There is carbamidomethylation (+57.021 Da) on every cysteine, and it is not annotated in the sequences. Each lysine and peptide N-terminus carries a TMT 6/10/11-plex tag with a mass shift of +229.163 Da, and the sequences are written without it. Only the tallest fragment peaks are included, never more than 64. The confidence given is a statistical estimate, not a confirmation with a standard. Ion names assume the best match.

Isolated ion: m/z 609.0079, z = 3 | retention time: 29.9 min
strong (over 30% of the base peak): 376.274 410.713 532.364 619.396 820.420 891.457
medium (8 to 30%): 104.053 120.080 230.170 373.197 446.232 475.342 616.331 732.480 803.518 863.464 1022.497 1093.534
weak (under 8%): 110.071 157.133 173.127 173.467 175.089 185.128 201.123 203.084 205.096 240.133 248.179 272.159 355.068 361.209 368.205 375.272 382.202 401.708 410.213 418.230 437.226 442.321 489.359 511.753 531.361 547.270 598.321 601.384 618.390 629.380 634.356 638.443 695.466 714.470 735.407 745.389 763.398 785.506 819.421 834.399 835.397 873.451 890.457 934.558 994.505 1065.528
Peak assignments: imm(M) 104.053; imm(F) 120.080; internal-AL-CO 157.133; internal-LS-CO 173.127; internal-AM-CO 175.089; internal-AL 185.128; internal-LS 201.123; internal-AM 203.084; internal-FG 205.096; cleaved tag 230.170; internal-ALS 272.159; b(1) 361.209; y(1) 376.274; b(2) 418.230; y(2) 475.342; y(3) 532.364; b(4)-H2O 598.321; y(4)-H2O 601.384; b(4) 616.331; y(4) 619.396; y(5)-H2O 714.470; y(5) 732.480; a(5) 735.407; b(5)-H2O 745.389; b(5) 763.398; y(6)-H2O 785.506; y(6) 803.518; b(6) 820.420; a(7) 863.464; b(7)-H2O 873.451; b(7) 891.457; y(7) 934.558; a(8) 994.505; b(8) 1022.497; b(9) 1093.534
Proposed peptide: MGPTFGAMALSGVK, high
Formula: C76[13C]8H139N17[15N]2O21S2; Theoretical neutral mass: 1824.0043 Da; Mass error: -1.4 ppm; Backbone bonds with an ion: 12 of 13; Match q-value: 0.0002; Taxon: Chaetomium thermophilum; Precursor neutral mass: 1824.002 Da; Residues the ladder does not order: P3-T4

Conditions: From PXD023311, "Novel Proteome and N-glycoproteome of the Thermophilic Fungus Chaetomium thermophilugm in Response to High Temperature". Origin (species): Thermochaetoides thermophila. Protein digestion was performed with trypsin. Measured on Q Exactive Plus (HCD).